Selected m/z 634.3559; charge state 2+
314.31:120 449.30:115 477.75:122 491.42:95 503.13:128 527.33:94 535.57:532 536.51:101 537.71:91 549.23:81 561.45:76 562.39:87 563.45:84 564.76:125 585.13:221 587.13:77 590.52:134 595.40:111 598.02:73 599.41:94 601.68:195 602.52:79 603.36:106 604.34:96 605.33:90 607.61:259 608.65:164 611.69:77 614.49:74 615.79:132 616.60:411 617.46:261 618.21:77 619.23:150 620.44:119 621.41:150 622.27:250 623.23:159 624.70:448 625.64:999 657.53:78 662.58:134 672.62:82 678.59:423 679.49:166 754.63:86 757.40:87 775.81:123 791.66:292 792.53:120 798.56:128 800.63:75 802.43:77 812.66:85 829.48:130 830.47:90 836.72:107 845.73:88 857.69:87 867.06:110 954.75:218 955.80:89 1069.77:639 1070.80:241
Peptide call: VVDYLAANFKK (firm, 99%)
Mods: none
Formula: C60H94N14O16
Monoisotopic mass: 1266.6972 Da
Mass error: +0.0 ppm
Bond coverage: 8 of 10
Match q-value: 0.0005
Neutral mass: 1266.697 Da
Assigned peaks: b3 at 314.31, y9(2+) at 535.57, y4 at 536.51, b10(2+) at 561.45, y10(2+) at 585.13, b5 at 590.52, y5 at 607.61, precursor-H2O(2+) at 625.64, y6 at 678.59, y6 13C at 679.49, y7 at 791.66, y7 13C at 792.53, y8 at 954.75, y8 13C at 955.80, y9 at 1069.77, y9 13C at 1070.80

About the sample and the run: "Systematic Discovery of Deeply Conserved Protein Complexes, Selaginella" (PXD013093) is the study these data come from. The sample comes from Selaginella moellendorffii. Sample details: run type: fraction series; material: green tissue; extract: native protein extract, size exclusion chromatography; fraction: SEC fraction 23. The proteins had been digested by trypsin. Spectra from Orbitrap Fusion Lumos. Expect fragment mass errors of up to 0.5 m/z.